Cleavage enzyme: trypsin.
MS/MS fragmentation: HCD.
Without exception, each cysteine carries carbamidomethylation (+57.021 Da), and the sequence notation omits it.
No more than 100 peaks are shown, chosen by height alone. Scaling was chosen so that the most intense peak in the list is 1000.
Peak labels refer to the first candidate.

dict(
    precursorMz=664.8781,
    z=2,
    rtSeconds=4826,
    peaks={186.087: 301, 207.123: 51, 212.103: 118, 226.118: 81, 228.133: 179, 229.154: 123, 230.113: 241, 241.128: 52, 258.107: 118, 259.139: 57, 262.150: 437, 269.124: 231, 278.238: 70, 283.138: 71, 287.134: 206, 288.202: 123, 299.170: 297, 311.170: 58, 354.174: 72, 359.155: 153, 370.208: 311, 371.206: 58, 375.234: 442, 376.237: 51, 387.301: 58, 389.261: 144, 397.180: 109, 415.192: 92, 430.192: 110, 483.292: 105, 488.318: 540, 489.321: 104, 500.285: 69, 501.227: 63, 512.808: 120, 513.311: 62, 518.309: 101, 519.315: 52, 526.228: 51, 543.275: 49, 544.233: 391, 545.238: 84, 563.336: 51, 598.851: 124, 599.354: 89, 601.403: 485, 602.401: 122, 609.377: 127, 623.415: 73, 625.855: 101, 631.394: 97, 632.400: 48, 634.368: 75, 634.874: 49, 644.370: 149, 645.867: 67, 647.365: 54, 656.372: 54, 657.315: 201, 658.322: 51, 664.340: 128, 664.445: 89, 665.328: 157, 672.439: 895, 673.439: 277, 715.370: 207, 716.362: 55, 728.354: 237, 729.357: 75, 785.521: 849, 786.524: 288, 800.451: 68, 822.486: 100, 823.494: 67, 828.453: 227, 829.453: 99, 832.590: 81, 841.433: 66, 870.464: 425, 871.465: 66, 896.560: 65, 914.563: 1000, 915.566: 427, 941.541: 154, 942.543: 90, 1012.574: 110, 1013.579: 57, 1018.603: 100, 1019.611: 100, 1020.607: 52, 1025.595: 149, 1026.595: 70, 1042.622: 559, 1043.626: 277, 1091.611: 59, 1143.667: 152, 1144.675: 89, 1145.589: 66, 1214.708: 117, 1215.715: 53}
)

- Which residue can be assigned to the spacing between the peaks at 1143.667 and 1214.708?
  Gap of 71.041 observed, consistent with residue mass 71.037 for alanine (A).

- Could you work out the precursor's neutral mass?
  It comes to 1327.742 Da, via (m/z − 1.00728) × 2.

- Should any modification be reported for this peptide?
  Yes. Modification list: carbamylation on the N-terminus.

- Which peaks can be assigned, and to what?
  262.150: y2 +SR, 375.234: y3 +I, 488.318: y4 +L, 601.403: y5 +L, 672.439: y6 +A, 785.521: y7 +L, 914.563: y8 +E, 1042.622: y9 +Q, 1143.667: y10 +T, 1214.708: y11 +A, 186.087: b2 +[Carbamyl]-AA, 287.134: b3 +T, 415.192: b4 +Q, 544.233: b5 +E, 657.315: b6 +L, 728.354: b7 +A, 841.433: b8 +L, 896.560: y8-H2O, 1025.595: y9-NH3, 512.808: y9-H2O++, 563.336: y10-H2O++, 598.851: y11-H2O++, 269.124: b3-H2O, 397.180: b4-H2O, 526.228: b5-H2O, 259.139: a3, 212.103: int. TQ-H2O, 230.113: int. TQ, 258.107: int. QE, 359.155: int. TQE, 430.192: int. ATQE, 376.237: y3 13C, 489.321: y4 13C, 513.311: y9-H2O++ 13C, 545.238: b5 13C, 599.354: y11-H2O++ 13C, 602.401: y5 13C, 658.322: b6 13C, 673.439: y6 13C, 729.357: b7 13C, 786.524: y7 13C, 915.566: y8 13C, 1026.595: y9-NH3 13C, 1043.626: y9 13C, 1144.675: y10 13C, 1215.715: y11 13C

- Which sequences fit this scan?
  [Carbamyl]-AATQELALLISR (very high, 99%)